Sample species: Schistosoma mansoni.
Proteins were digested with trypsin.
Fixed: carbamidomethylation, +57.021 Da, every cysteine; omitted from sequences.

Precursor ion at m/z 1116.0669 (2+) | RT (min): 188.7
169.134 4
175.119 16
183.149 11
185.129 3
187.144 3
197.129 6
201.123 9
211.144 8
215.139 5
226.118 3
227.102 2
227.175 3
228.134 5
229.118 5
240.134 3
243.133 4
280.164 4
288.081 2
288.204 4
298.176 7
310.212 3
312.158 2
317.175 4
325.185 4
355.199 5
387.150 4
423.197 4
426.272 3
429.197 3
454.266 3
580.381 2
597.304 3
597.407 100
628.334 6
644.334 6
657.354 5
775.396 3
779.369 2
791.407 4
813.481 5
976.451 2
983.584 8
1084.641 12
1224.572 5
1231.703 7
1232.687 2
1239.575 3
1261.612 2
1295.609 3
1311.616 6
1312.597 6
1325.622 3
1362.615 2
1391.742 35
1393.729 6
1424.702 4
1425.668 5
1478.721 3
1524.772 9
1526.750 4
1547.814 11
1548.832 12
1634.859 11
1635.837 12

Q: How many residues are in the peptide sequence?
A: Number of residues: 21.

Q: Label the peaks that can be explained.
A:
* 169.13 = int PV-CO
* 175.12 = y1
* 183.15 = int PL-CO
* 187.14 = int LT-CO
* 197.13 = int PV
* 201.12 = int LS
* 211.14 = int PL
* 215.14 = int LT
* 227.18 = int IL
* 280.16 = int PLS-H2O
* 288.08 = int DGD
* 288.20 = y2
* 298.18 = int PLS
* 310.21 = int PVI
* 355.20 = int PLSG
* 387.15 = b4
* 454.27 = int PLSGV
* 580.38 = y5-NH3
* 597.41 = y5
* 813.48 = y7
* 983.58 = y9
* 1084.64 = y10
* 1231.70 = y11
* 1391.74 = y12
* 1547.81 = y14
* 1634.86 = y15

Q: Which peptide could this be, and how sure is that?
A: VDGDPLSGVCFTGLTDPVILR, probability 0.99

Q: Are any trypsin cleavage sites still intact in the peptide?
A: Zero.